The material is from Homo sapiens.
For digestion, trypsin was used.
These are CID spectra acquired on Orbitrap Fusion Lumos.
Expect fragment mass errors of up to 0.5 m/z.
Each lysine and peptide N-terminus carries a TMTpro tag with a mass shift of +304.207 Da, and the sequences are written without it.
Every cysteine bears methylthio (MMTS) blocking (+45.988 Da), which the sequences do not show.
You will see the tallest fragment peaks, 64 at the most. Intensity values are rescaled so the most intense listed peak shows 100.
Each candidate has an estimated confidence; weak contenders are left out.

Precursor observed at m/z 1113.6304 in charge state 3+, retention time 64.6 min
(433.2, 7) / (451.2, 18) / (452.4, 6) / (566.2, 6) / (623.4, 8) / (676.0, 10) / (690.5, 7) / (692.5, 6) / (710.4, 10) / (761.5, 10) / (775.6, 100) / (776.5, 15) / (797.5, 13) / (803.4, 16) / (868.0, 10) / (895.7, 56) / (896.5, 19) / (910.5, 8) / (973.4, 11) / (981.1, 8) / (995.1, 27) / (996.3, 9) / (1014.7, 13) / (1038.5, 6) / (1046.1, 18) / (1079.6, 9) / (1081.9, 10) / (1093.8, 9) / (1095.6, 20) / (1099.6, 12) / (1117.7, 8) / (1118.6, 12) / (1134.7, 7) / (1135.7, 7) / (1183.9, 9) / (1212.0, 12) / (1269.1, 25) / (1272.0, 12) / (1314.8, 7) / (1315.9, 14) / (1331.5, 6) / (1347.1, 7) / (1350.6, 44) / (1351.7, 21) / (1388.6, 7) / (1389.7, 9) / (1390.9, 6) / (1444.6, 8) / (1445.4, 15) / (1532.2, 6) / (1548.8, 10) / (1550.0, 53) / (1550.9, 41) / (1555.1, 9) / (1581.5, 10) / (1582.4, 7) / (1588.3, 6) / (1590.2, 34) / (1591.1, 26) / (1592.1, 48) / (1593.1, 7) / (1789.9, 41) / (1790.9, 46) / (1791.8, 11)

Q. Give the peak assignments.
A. 451.2 y1; 452.4 y1 isotope; 566.2 y2; 623.4 y3; 676.0 y11++; 690.5 b4; 692.5 y4-H2O; 710.4 y4; 797.5 y5; 803.4 b5 or y14++; 868.0 b11++; 895.7 y16++; 910.5 y6; 995.1 b14++; 1038.5 y7; 1079.6 b16++; 1095.6 y8; 1099.6 b8-H2O; 1117.7 b8; 1212.0 y19++; 1269.1 y20++; 1272.0 b20++; 1350.6 y11; 1351.7 y11 isotope; 1548.8 y13; 1550.0 b9; 1550.9 b9 isotope; 1789.9 y16; 1790.9 y16 isotope

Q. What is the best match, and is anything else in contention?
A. QGSLINSLKPSGPTPASGQLSSGDK [99%]